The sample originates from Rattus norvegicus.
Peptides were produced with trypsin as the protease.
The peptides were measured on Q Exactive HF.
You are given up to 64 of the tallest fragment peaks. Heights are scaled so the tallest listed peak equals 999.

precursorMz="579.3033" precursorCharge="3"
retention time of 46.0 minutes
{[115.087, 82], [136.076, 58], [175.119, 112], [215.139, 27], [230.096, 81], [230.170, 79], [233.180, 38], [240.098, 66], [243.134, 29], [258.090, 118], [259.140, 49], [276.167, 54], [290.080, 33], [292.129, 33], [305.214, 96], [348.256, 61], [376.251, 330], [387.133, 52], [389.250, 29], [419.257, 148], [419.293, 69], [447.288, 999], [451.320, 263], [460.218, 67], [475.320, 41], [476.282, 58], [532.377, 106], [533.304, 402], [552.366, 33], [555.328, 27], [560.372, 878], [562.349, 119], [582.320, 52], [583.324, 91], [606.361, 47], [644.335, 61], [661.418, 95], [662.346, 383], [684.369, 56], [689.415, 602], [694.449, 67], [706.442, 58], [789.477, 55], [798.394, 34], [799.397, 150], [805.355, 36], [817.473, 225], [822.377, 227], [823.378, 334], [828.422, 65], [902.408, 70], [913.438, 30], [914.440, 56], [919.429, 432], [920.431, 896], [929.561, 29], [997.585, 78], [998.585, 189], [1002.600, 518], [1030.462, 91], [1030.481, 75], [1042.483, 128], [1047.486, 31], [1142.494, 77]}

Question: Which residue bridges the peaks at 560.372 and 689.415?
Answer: A gap of 129.043 fits glutamate (E), residue mass 129.043.

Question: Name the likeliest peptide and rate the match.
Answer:
- (+304.21)-AALEQPC(+57.02)EGSLTR (prob. 99%)

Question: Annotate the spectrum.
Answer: y1 +R 175.119 | y2 +T 276.167 | y3 +L 389.250 | y4 +S 476.282 | y5 +G 533.304 | y6 +E 662.346 | y7 +C(+57.02) 822.377 | y8 +P 919.429 | y8++ 460.218 | y9 +Q 1047.486 | b1 +(+304.21)-A 376.251 | b2 +A 447.288 | b3 +L 560.372 | b4 +E 689.415 | b5 +Q 817.473 | y2-NH3 259.140 | y6-H2O 644.335 | y7-NH3 805.355 | y8-NH3 902.408 | y9-NH3 1030.462 | a1 348.256 | a2 419.293 | a3 532.377 | a4 661.418 | a5 789.477 | int(LT) 215.139 | int(PC(+57.02)-CO) 230.096 | int(LE) 243.134 | int(PC(+57.02)) 258.090 | int(C(+57.02)E) 290.080 | int(PC(+57.02)E) 387.133 | tag ion 305.214

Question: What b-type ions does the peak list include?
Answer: b1, b2, b3, b4 and b5.

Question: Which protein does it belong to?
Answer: Complexin-2 (Cplx2, P84087), residues 84 to 96.

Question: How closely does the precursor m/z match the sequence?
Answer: The calculated m/z comes out at 579.3038, for an error of -0.8 ppm.